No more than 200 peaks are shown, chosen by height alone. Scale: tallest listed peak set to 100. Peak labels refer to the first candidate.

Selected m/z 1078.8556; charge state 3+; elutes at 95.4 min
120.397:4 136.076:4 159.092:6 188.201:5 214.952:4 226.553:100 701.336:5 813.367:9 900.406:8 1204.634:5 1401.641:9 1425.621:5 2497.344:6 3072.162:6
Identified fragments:
immonium Y: 136.076
immonium W: 159.092
y6: 813.367
y7: 900.406
b11: 1204.634
y12: 1401.641
Plausible peptides:
* KMIDTLFNGLAVEQWSPVSM(+15.99)ASPYYNEK - 0.60

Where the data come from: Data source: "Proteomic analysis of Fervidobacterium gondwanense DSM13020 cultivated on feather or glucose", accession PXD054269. Species: Fervidobacterium gondwanense DSM 13020. The study asks which enzymes thermophilic Fervidobacterium strains use to degrade feather keratin, comparing cells grown on chicken feather or glucose as sole carbon source. This dataset covers the non-keratinolytic strain F. gondwanense DSM 13020, used as a negative control, with both cellular proteome and exoproteome analysed by label-free shotgun proteomics. The sample: strain: DSM 13020; genome: CP126501. Proteins were digested with trypsin. Source instrument: Orbitrap Exploris 480.